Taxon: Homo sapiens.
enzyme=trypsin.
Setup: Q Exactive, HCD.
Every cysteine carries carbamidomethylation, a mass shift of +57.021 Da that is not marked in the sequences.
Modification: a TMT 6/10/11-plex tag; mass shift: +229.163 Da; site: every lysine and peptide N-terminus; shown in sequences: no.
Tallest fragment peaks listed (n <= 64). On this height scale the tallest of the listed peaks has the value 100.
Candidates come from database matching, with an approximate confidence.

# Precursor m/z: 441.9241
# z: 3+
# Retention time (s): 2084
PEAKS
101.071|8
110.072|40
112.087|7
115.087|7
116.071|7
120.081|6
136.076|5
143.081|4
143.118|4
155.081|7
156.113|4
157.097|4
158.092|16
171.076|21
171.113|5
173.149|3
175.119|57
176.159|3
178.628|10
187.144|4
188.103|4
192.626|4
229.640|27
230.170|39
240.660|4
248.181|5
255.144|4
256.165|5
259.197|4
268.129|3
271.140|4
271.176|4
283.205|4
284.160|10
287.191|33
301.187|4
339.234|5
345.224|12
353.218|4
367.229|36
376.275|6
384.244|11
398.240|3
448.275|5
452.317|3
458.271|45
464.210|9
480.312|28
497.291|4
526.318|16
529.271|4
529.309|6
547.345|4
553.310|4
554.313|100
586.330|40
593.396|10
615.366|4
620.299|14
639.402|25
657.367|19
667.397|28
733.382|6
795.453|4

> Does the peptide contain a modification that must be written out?
Yes, report oxidation on P3 and oxidation on P9.

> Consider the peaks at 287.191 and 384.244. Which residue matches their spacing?
Gap: 97.053 | Match: proline (P) | Residue mass: 97.053

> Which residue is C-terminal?
R, that is, arginine.

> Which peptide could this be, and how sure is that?
GPP[Oxidation]GLAGAP[Oxidation]GLR
Confidence in the match: 90%

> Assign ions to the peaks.
175.119 = y1, 345.224 = y3, 458.271 = y4, 229.640 = y4^2, 529.309 = y5, 586.330 = y6, 657.367 = y7, 287.191 = b1, 384.244 = b2, 497.291 = b3, 554.313 = b4, 667.397 = b5, 795.453 = b7, 158.092 = y1-17, 271.176 = y2-17, 259.197 = a1, 526.318 = a4, 639.402 = a5, 143.081 = internal P[Oxidation]G-28, 143.118 = internal GL-28, 171.076 = internal P[Oxidation]G, 171.113 = internal GL, 268.129 = internal PP[Oxidation]G, 284.160 = internal P[Oxidation]GL, 112.087 = imm R-17, 230.170 = whole tag

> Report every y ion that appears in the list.
y1, y3, y4, y5, y6 and y7.